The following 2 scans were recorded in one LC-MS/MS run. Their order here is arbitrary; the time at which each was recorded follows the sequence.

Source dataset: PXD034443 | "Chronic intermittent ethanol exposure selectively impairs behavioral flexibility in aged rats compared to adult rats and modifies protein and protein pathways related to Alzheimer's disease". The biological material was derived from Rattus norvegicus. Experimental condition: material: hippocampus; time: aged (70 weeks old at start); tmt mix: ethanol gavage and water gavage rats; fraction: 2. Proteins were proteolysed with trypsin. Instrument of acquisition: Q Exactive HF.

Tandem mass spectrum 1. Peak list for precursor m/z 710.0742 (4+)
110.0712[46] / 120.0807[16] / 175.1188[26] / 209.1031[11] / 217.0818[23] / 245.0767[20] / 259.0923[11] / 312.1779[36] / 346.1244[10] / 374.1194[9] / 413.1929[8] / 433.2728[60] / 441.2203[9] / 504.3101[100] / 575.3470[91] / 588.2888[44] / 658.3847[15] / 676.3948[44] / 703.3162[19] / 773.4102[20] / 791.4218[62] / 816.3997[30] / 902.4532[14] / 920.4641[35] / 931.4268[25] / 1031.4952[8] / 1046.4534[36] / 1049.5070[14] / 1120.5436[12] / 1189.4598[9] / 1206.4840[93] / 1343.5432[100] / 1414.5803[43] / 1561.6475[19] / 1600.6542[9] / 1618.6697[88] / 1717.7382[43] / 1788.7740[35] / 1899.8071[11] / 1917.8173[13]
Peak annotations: y1 = 175.1188; y2 = 312.1779; y3 = 441.2203; y4 = 588.2888; y5 = 703.3162; y6 = 816.3997; y7 = 931.4268; y8 = 1046.4534; y9 = 1206.4840; y10 = 1343.5432; y11 = 1414.5803; y12 = 1561.6475; y13 = 1618.6697; y14 = 1717.7382; y15 = 1788.7740; y16 = 1917.8173; b1 = 433.2728; b2 = 504.3101; b3 = 575.3470; b4 = 676.3948; b5 = 791.4218; b6 = 920.4641; b7 = 1049.5070; b8 = 1120.5436; y9-NH3 = 1189.4598; y13-H2O = 1600.6542; y16-H2O = 1899.8071; b4-H2O = 658.3847; b5-H2O = 773.4102; b6-H2O = 902.4532; b7-H2O = 1031.4952; AH internal = 209.1031; TD internal = 217.0818; DE internal = 245.0767; EE internal = 259.0923; TDE internal = 346.1244; DEE internal = 374.1194; GFAH internal = 413.1929; immonium H = 110.0712; immonium F = 120.0807
Best match: (tmtpro)-QAATDEEAVGFAHC(cam)DDLDFEHR
Confidence: 99%
RT (min): 54.7

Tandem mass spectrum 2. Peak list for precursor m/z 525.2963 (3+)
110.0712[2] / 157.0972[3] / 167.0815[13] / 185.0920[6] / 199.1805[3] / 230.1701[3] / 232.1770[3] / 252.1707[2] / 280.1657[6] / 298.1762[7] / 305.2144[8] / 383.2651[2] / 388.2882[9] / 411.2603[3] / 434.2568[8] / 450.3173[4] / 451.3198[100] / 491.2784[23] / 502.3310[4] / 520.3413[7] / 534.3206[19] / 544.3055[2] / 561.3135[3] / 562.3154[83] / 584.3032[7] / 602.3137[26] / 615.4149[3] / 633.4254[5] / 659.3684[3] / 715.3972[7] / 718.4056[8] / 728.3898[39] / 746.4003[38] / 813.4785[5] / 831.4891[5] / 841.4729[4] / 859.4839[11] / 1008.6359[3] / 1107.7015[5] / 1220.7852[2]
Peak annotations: y1 = 451.3198; y2 = 602.3137; y3 = 715.3972; b1 = 434.2568; b2 = 491.2784; b3 = 562.3154; b4 = 659.3684; b5 = 746.4003; b6 = 859.4839; y2-H2O = 584.3032; b3-H2O = 544.3055; b5-H2O = 728.3898; b6-H2O = 841.4729; a3 = 534.3206; a5 = 718.4056; a6 = 831.4891; PS-CO internal = 157.0972; PS-H2O internal = 167.0815; PS internal = 185.0920; PSL-H2O internal = 280.1657; PSL internal = 298.1762; PSLL internal = 411.2603; whole tag = 305.2144
Best match: (tmtpro)-EGAPSLLC(triox)K(tmtpro)
Confidence: 90%
RT (min): 75.3